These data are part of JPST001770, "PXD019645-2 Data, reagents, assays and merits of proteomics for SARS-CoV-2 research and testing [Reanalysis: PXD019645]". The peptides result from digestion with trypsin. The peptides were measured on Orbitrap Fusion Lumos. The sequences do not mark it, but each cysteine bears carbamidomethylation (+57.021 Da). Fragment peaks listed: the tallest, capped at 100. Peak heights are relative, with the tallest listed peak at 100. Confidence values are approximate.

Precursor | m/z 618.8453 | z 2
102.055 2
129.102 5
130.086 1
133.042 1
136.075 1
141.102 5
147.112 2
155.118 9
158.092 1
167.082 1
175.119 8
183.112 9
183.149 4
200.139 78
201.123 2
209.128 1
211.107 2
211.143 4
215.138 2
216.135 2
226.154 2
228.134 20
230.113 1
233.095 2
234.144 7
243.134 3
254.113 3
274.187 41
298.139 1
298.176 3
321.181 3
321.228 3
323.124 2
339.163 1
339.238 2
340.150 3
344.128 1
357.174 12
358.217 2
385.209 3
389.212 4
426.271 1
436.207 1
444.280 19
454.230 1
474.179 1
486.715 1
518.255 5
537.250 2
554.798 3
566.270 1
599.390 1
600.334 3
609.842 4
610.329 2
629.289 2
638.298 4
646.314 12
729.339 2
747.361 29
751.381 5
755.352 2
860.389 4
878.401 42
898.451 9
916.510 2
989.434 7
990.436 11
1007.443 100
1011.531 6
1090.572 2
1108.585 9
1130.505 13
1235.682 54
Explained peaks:
* 129.102 = y1-18
* 130.086 = y1-17
* 147.112 = y1
* 209.128 = b2-17
* 216.135 = y2-18
* 226.154 = b2
* 234.144 = y2
* 321.228 = b3-18
* 339.238 = b3
* 436.207 = y4
* 537.250 = y5
* 554.798 = y10^2+
* 599.390 = b5
* 609.842 = precursor-18^2+
* 610.329 = precursor-17^2+
* 638.298 = y6
* 751.381 = y7
* 898.451 = y8
* 916.510 = b8
* 1011.531 = y9
* 1090.572 = b10
* 1108.585 = y10
Peptide: KPLFITTDSSK [90%]
Modified residues: none; Elemental formula: C56H93N13O18; Matched intensity: 12%; Cleavages seen: 10 of 10